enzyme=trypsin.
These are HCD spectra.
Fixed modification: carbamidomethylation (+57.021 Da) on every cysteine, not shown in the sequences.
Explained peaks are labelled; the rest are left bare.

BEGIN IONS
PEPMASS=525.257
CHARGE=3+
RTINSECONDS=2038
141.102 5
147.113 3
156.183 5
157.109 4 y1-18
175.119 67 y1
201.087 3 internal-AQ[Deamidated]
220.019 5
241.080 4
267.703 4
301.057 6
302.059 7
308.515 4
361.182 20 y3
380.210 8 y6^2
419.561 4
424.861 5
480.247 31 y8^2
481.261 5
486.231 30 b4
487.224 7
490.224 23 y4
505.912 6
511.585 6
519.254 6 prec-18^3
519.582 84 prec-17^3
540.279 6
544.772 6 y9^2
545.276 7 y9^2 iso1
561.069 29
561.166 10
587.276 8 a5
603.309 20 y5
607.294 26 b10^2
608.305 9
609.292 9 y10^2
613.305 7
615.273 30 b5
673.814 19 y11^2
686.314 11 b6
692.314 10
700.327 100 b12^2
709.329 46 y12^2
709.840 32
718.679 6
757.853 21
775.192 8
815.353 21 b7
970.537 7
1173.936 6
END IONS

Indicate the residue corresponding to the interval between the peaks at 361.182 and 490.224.
The residue matching the gap of 129.042 is glutamate (E), residue mass 129.043.

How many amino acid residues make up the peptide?
Length: 13 residues.

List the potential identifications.
RAQ[Deamidated]EEAERLEADR, 0.99

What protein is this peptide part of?
Ezrin (EZR, P15311), residues 381 to 393.

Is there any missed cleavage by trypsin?
2 (after R1 and R8).

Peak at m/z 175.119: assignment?
The signal at m/z 175.119 corresponds to y1, namely the last residue (R), charge 1+.

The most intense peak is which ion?
It is b12^2 at m/z 700.327: the first 12 residues (RAQEEAERLEAD), charge 2+.